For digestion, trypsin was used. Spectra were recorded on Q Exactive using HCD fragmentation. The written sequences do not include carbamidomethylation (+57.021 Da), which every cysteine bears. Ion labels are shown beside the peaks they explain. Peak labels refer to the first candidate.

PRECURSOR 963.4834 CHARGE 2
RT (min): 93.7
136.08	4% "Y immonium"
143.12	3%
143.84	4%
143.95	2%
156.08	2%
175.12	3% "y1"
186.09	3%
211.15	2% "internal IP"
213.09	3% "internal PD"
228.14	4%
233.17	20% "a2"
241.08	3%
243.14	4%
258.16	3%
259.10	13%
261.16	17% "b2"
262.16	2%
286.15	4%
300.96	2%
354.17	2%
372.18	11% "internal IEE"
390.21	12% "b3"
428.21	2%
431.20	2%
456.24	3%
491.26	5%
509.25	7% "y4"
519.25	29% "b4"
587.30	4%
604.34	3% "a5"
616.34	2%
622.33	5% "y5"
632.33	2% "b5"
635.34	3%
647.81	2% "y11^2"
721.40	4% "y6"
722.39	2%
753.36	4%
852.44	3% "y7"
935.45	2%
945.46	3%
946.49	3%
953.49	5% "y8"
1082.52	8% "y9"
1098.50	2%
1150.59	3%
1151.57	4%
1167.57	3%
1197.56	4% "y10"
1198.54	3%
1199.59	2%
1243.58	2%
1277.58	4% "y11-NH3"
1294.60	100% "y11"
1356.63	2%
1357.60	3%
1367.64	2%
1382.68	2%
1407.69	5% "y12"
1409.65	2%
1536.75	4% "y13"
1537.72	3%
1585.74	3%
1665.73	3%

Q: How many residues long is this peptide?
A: Number of residues: 16.

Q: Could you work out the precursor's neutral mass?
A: Computed: 1924.952 Da. Method: (m/z − 1.00728) × 2.

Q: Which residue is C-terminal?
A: Arginine, i.e. R.

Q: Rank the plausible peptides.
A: FIEEIPDETMVIGNYR (99%)

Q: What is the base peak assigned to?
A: Peak m/z 1294.60 -> y11: the last 11 residues (PDETMVIGNYR), charge 1+.